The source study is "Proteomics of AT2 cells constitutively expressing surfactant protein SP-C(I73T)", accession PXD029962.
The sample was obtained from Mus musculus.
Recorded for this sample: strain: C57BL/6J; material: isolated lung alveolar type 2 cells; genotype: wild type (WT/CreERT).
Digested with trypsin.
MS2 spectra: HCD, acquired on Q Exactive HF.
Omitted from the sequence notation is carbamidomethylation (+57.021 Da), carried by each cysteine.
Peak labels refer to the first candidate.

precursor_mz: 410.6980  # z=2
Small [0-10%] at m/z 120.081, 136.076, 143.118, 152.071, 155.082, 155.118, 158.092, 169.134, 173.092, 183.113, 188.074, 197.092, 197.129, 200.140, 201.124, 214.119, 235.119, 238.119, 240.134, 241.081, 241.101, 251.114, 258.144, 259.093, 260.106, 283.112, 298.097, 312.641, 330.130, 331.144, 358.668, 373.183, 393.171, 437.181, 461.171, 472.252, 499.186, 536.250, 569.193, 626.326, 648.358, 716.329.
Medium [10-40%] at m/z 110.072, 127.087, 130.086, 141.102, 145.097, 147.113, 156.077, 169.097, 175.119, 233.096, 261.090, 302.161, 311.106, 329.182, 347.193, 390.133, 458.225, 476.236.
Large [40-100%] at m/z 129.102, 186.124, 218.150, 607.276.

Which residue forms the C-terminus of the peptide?
The residue is lysine (K).

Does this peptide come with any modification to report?
No modifications to list.

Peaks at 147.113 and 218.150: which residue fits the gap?
The spacing of 71.037 matches alanine (A), whose residue mass is 71.037.

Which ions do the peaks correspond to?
[(186.124, "a2"), (129.102, "y1-H2O"), (218.150, "y2"), (607.276, "y5"), (147.113, "y1"), (130.086, "y1-NH3"), (329.182, "y3-H2O"), (476.236, "y4"), (390.133, "internal MEE"), (458.225, "y4-H2O"), (347.193, "y3"), (214.119, "b2"), (200.140, "y2-H2O"), (330.130, "internal EEA"), (461.171, "internal MEEA"), (197.092, "b2-NH3"), (201.124, "y2-NH3")]

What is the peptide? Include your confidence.
NVMEEAK - 0.99

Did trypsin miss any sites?
No missed sites.

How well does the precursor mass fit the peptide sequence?
Calc. m/z 410.6971, error +2.2 ppm.

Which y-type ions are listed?
y1, y2, y3, y4 and y5.

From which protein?
Coatomer subunit beta' (Copb2, O55029), residues 834 to 840.